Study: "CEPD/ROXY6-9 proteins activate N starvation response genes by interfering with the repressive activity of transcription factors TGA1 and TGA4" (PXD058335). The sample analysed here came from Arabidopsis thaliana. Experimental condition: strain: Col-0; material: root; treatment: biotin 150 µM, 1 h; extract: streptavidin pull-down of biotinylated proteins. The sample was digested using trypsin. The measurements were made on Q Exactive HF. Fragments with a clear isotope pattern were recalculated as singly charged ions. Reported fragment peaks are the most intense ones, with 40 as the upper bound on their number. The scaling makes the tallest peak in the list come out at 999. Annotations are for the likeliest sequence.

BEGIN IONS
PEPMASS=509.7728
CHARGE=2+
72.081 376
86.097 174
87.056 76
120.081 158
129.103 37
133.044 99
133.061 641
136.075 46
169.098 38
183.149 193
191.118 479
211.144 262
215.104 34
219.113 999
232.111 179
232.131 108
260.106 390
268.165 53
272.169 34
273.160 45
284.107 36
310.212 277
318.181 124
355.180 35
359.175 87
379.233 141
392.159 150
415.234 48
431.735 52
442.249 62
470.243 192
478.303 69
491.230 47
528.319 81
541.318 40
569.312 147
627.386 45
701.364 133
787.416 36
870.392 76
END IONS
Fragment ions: Imm-V at 72.081, Imm-L/I at 86.097, Imm-N at 87.056, Imm-F at 120.081, Imm-C(cam) at 133.044, y1 at 133.061, internal PI-CO at 183.149, a2 at 191.118, internal PI at 211.144, y2-NH3 at 215.104, b2 at 219.113, internal VC[+57.0215]-CO at 232.111, y2 at 232.131, internal VC[+57.0215] at 260.106, internal VPI at 310.212, b3 at 318.181, internal VC[+57.0215]V at 359.175, y3 at 392.159, b4 at 415.234, internal PIVC[+57.0215] at 470.243, y4 at 491.230, b5 at 528.319, internal PIVC[+57.0215]V at 569.312, b6 at 627.386, y6 at 701.364, b7 at 787.416
Peptide: AFVPIVC[+57.0215]VN
P(correct): 99%
Molecular formula: C47H75N11O12S | Monoisotopic mass: 1017.5317 Da | Cleavages seen: 7 of 8 | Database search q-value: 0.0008 | Specificity: one end was not made by the enzyme